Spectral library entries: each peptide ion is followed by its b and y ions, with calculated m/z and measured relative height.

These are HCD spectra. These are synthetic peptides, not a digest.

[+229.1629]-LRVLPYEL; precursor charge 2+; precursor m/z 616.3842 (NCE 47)
132.102 65 y1
343.254 54 b1
356.258 58 b4++
404.784 100 b5++
424.208 4 y3
486.316 15 b6++
499.355 50 b2
521.261 12 y4
598.424 19 b3
711.508 15 b4

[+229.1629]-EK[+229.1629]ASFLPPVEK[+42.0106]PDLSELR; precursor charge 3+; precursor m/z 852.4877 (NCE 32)
175.119 5 y1
288.203 9 y2
358.739 1 b2++
359.213 1 b1
394.258 2 b3++
415.224 2 y7++
417.246 1 y3
437.774 10 b4++
500.277 1 y8++
504.278 2 y4
511.308 43 b5++
567.850 100 b6++
616.376 15 b7++
617.362 23 y5
662.859 4 y11++
664.903 1 b8++
711.385 52 y12++
714.437 4 b9++
716.471 1 b2
732.389 2 y6
778.958 4 b10++
787.508 2 b3
829.441 21 y7
864.011 3 b11++
874.540 3 b4
999.547 5 y8
1021.608 13 b5
1128.589 5 y9
1134.692 29 b6
1227.658 3 y10
1324.711 11 y11
1421.763 13 y12

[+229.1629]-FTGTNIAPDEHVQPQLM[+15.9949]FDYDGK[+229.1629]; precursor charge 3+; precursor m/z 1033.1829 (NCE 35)
376.276 15 y1
377.239 12 b1
433.297 73 y2
478.286 8 b2
535.308 8 b3
548.324 13 y3
636.355 13 b4
706.854 45 b11++
711.387 31 y4
729.860 4 y10++
750.398 58 b5
756.388 12 b12++
820.418 11 b13++
826.414 19 y5
863.482 55 b6
932.973 5 b15++
934.520 100 b7
973.483 20 y6
989.515 6 b16++
1146.599 28 b9
1233.602 4 y8
1275.642 49 b10
1361.661 3 y9
1412.701 9 b11
1458.714 11 y10
1511.769 4 b12
1639.828 4 b13

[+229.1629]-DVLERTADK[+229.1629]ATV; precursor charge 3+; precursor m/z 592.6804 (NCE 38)
118.086 2 y1
219.134 8 y2
345.197 24 b1
421.750 22 b5++
444.266 21 b2
472.274 5 b6++
507.793 5 b7++
545.825 24 y8++
557.350 31 b3
565.306 100 b8++
610.346 3 y9++
647.429 44 y4
666.888 11 y10++
686.392 22 b4
716.422 32 y11++
762.456 13 y5
833.493 8 y6
934.541 9 y7
1129.605 3 b8

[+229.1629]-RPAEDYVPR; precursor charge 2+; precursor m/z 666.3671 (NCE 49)
175.119 45 y1
272.172 50 y2
342.206 7 b4++
371.240 6 y3
386.271 28 b1
399.719 100 b5++
481.251 8 b6++
534.303 52 y4
554.361 2 b3
649.330 5 y5
683.404 8 b4
778.373 1 y6
798.431 53 b5
849.410 3 y7
946.463 15 y8
961.494 5 b6

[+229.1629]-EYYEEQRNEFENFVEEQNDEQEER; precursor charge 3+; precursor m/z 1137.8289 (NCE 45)
175.119 90 y1
304.162 70 y2
359.213 100 b1
433.204 12 y3
522.276 74 b2
561.263 30 y4
614.296 9 b7++
685.339 59 b3
690.305 75 y5
735.839 18 b9++
805.332 14 y6
809.373 10 b10++
814.382 74 b4
873.894 20 b11++
919.375 14 y7
930.916 50 b12++
943.425 48 b5
1004.450 11 b13++
1047.434 15 y8
1071.483 26 b6
1176.476 16 y9
1305.519 12 y10
1404.587 7 y11
1551.656 5 y12